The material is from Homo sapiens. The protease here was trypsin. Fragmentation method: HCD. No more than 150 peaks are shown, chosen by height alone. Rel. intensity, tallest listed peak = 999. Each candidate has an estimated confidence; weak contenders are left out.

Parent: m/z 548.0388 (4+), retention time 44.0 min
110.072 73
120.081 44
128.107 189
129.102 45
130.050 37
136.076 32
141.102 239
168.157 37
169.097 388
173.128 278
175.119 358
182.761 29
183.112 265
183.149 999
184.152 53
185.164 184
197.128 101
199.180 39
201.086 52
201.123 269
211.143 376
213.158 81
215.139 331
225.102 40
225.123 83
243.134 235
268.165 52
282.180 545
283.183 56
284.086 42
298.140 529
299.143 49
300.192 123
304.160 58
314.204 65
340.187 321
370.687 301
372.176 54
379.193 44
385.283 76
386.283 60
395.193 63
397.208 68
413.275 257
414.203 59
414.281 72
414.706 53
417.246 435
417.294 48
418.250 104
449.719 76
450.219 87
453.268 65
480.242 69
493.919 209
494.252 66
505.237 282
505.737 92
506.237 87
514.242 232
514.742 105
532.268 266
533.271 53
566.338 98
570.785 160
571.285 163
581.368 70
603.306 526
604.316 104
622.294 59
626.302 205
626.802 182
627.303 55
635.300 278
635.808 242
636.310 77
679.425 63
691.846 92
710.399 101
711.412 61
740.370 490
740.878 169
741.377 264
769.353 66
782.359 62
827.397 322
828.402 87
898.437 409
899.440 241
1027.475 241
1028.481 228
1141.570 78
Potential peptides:
#1 VTVLPAEPIEIEASHADIER	high
Modified residues: none | Chemical formula: C96H157N25O33 | Mass error: -5.2 ppm | Intensity explained: 87% | Bonds covered: 17 of 19 | From protein: Ras association domain-containing protein 8 (RASSF8, Q8NHQ8) | Protein positions: 360-379 | Observed mass: 2188.126 Da
Assignments: y1 = 175.119, y2 = 304.160, y3 = 417.246, y4 = 532.268, y5 = 603.306, y6 = 740.370, y6 2+ = 370.687, y7 = 827.397, y7 2+ = 414.203, y8 = 898.437, y8 2+ = 449.719, y9 = 1027.475, y9 2+ = 514.242, y10 2+ = 570.785, y11 2+ = 635.300, y12 2+ = 691.846, y13 3+ = 493.919, b2 = 201.123, b3 = 300.192, b4 = 413.275, b6 = 581.368, b7 = 710.399, y9-H2O 2+ = 505.237, y11-H2O 2+ = 626.302, b2-H2O = 183.112, b3-H2O = 282.180, a2 = 173.128, a4 = 385.283, int(PA-CO) = 141.102, int(PA) = 169.097, int(LP-CO) = 183.149, int(VL-CO) = 185.164, int(AE) = 201.086, int(LP) = 211.143, int(VL) = 213.158, int(IE-CO) = 215.139, int(IE-H2O) = 225.123, int(IE) = 243.134, int(PAE) = 298.140, int(TVL) = 314.204, int(EPI) = 340.187, int(EIE) = 372.176, int(PAEP) = 395.193, int(PIEI) = 453.268, immonium H = 110.072, int(LP-CO) iso1 = 184.152, b3-H2O iso1 = 283.183, int(PAE) iso1 = 299.143, b4 iso1 = 414.281, y7 2+ iso1 = 414.706, y3 iso1 = 418.250, y8 2+ iso1 = 450.219, y13 3+ iso1 = 494.252, y9-H2O 2+ iso1 = 505.737, y9-H2O 2+ iso2 = 506.237, y9 2+ iso1 = 514.742, y4 iso1 = 533.271, y10 2+ iso1 = 571.285, y11-H2O 2+ iso1 = 626.802, y11-H2O 2+ iso2 = 627.303, y6 iso1 = 741.377, y7 iso1 = 828.402, y8 iso1 = 899.440, y9 iso1 = 1028.481